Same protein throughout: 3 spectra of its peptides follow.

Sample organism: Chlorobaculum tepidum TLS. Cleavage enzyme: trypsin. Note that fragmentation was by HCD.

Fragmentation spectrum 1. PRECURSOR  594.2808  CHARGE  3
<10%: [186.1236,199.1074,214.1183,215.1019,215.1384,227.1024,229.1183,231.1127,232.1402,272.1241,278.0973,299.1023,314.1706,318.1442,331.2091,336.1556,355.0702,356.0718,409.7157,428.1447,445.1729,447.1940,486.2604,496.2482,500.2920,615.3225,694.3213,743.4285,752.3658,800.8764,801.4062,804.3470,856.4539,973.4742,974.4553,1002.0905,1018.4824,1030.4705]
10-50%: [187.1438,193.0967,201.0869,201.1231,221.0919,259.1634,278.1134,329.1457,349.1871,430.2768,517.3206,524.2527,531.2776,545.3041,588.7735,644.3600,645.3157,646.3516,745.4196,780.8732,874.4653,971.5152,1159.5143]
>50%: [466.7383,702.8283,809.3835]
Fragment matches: {"517.3206": "y4", "259.1634": "y4^2", "409.7157": "y6^2", "466.7383": "y7^2", "524.2527": "y8^2", "588.7735": "y9^2", "645.3157": "y10^2", "702.8283": "y11^2", "752.3658": "y12^2", "780.8732": "y13^2", "809.3835": "y14^2", "221.0919": "b2", "278.1134": "b3", "500.2920": "y4-17", "615.3225": "y5-17", "801.4062": "y6-17", "1030.4705": "y8-17", "1159.5143": "y9-17", "694.3213": "y11-17^2", "800.8764": "y14-17^2", "193.0967": "a2", "201.1231": "int DI-28", "214.1183": "int GGV", "215.1019": "int VD", "229.1183": "int DI", "272.1241": "int GVD", "329.1457": "int GGVD"}
Plausible peptides:
1. YGGVDIEDNWDSVRR (99%)

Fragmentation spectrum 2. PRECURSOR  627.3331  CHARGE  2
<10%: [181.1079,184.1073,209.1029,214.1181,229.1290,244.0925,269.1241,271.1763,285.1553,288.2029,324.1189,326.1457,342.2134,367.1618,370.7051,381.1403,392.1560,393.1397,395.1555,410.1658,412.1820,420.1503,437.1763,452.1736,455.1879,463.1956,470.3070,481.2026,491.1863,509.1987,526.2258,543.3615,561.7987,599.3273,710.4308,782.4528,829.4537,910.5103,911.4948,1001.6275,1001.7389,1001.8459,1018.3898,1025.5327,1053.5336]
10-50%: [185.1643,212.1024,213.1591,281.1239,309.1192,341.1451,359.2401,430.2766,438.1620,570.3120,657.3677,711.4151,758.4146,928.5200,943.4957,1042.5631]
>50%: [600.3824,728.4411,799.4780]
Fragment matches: {"288.2029": "y2", "359.2401": "y3", "430.2766": "y4", "543.3615": "y5", "600.3824": "y6", "728.4411": "y7", "799.4780": "y8", "928.5200": "y9", "1042.5631": "y10", "570.3120": "y11^2", "212.1024": "b3", "326.1457": "b4", "455.1879": "b5", "526.2258": "b6", "271.1763": "y2-17", "342.2134": "y3-17", "711.4151": "y7-17", "782.4528": "y8-17", "910.5103": "y9-18", "911.4948": "y9-17", "1025.5327": "y10-17", "561.7987": "y11-17^2", "309.1192": "b4-17", "437.1763": "b5-18", "438.1620": "b5-17", "509.1987": "b6-17", "184.1073": "a3", "244.0925": "int NE", "269.1241": "int GPN", "341.1451": "int PNE", "412.1820": "int PNEA"}
Plausible peptides:
1. GGPNEAQGLAAIR (99%)
Likely co-fragmented peptide: VLVNATPVGTAGR (2+), giving b2 213.1591, y7 657.3677, y8 758.4146, y9 829.4537, y10 943.4957

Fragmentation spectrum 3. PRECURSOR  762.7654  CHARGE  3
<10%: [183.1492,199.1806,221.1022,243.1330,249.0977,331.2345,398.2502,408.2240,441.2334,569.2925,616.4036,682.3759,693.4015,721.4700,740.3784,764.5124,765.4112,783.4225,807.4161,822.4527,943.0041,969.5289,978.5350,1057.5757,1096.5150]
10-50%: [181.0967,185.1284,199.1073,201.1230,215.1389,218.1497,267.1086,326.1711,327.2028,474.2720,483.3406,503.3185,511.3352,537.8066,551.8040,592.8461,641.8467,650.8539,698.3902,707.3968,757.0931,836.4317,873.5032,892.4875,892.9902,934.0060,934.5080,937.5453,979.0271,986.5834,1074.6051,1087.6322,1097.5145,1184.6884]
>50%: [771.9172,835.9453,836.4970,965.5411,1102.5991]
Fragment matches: {"218.1497": "y2", "331.2345": "y3", "503.3185": "y5", "616.4036": "y6", "873.5032": "y8", "986.5834": "y9", "1087.6322": "y10", "1184.6884": "y11", "592.8461": "y11^2", "398.2502": "b3", "511.3352": "b4", "721.4700": "b6", "836.4970": "b7", "965.5411": "b8", "1102.5991": "b9", "551.8040": "b9^2", "650.8539": "b11^2", "707.3968": "b12^2", "771.9172": "b13^2", "835.9453": "b14^2", "892.4875": "b15^2", "943.0041": "b16^2", "978.5350": "b17^2", "201.1230": "y2-17", "474.2720": "b8-18^2", "641.8467": "b11-18^2", "698.3902": "b12-18^2", "934.0060": "b16-18^2", "969.5289": "b17-18^2", "483.3406": "a4", "937.5453": "a8", "1074.6051": "a9", "757.0931": "prec-17^3", "181.0967": "int PT-18", "185.1284": "int AL", "199.1073": "int PT", "215.1389": "int TI", "243.1330": "int IE", "249.0977": "int EH-18", "267.1086": "int EH", "326.1711": "int PLD", "441.2334": "int PTIE", "569.2925": "int PTIEQ", "682.3759": "int PTIEQL", "892.9902": "b15^2+i", "934.5080": "b16-18^2+i"}
Plausible peptides:
1. RIQIPLDEHPTIEQLTALAK (99%)

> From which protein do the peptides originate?
Citrate lyase, subunit1 (CT1089, Q8KDG1).

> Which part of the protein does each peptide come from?
YGGVDIEDNWDSVRR (123-137), RIQIPLDEHPTIEQLTALAK (137-156), GGPNEAQGLAAIR (358-370).

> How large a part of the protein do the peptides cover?
12% (47 of 398 residues).